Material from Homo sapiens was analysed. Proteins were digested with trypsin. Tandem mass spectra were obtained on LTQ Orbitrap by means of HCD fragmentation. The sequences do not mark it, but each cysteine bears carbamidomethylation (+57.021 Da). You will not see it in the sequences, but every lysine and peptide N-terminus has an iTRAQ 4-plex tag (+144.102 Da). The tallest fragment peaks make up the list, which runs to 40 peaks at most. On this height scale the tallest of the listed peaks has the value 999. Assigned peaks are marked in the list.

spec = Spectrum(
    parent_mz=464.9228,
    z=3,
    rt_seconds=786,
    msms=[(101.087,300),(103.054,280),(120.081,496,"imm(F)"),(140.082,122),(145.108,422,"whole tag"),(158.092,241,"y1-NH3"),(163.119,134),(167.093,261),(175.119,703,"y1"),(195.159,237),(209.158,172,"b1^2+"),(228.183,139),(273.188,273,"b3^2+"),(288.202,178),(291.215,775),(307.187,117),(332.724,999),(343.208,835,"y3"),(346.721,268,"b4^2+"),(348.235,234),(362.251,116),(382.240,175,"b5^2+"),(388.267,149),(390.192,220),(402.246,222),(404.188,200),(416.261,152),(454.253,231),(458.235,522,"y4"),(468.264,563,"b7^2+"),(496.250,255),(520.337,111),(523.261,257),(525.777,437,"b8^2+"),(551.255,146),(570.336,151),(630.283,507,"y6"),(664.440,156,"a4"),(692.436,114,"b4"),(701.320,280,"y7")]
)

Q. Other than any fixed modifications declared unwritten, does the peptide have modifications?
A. None.

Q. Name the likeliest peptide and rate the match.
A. KAGFAGDDAPR (prob. 90%)

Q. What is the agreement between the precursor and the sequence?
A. theoretical_mz=464.9206; error=+4.6 ppm.

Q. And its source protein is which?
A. Actin, cytoplasmic 2 (ACTG1, P63261), residues 18 to 28 (not unique: other genes encoding it, 9).

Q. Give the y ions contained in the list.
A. y1, y3, y4, y6 and y7.